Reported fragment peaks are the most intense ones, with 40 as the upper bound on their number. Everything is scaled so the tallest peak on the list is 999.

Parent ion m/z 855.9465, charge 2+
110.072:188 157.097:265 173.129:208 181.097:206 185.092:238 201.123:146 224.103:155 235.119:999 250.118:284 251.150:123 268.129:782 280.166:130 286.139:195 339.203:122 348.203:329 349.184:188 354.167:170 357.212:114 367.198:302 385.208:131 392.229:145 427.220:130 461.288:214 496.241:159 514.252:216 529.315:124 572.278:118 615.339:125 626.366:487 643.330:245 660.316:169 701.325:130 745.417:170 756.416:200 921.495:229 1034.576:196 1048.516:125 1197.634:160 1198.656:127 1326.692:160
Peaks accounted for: 110.07 H immonium; 157.10 a2+; 173.13 int. TV-CO; 185.09 b2+; 201.12 int. TV; 235.12 int. HP; 251.15 int. HI; 268.13 b3-H2O+; 286.14 b3+; 348.20 int. PHI; 357.21 a4+; 367.20 b4-H2O+; 385.21 b4+; 427.22 int. PTVE; 461.29 int. PHIL; 496.24 b5-H2O+; 514.25 b5+; 529.32 y4+; 626.37 y5+; 660.32 b12++; 921.50 y8+; 1034.58 y9+; 1197.63 y10+; 1326.69 y11+
Candidate: SPTVEYISAHPHILF - 99%
PTMs: none; Chemical formula: C81H119N19O22; Calculated mass: 1709.8777 Da; Error: +0.4 ppm; Matched intensity: 70%; Cleavages seen: 9 of 14; Taxon: Homo sapiens; Neutral mass: 1709.878 Da; Residues whose order the peaks leave open: S1-P2, S8-H10, I13-F15

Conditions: Sample from Homo sapiens. Precursor fragmentation: HCD.